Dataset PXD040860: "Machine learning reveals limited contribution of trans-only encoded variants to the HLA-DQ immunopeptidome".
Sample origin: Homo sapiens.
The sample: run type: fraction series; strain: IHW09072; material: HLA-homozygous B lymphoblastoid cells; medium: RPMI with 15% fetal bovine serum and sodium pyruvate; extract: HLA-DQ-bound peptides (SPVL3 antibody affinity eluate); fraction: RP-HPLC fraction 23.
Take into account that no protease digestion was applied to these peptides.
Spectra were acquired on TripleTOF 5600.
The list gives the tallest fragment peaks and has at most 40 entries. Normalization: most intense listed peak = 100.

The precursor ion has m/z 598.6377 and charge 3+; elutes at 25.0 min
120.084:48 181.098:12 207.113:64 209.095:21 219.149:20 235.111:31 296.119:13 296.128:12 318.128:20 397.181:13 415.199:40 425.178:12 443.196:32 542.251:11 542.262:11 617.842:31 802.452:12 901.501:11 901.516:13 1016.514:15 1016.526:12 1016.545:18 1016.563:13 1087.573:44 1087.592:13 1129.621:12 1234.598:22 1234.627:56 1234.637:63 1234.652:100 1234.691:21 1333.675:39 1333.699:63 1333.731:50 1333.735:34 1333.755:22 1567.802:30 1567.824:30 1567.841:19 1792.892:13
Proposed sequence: EPSFVFADVIRKSPDS (99%)
PTMs: none; Chemical formula: C81H124N20O26; Theoretical neutral mass: 1792.8996 Da; Explained intensity: 30%; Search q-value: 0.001; Neutral mass: 1792.891 Da; Order not shown by the fragments: E1-P2, S3-F4, I10-S13, P14-S16
Assignments: 209.10 [b2-H2O]; 296.13 [b3-H2O]; 318.13 [y3]; 443.20 [b4-H2O]; 542.26 [b5-H2O]; 802.45 [y7]; 901.52 [y8]; 1016.55 [y9]; 1087.57 [y10]; 1234.64 [y11]; 1333.70 [y12]; 1567.80 [y14]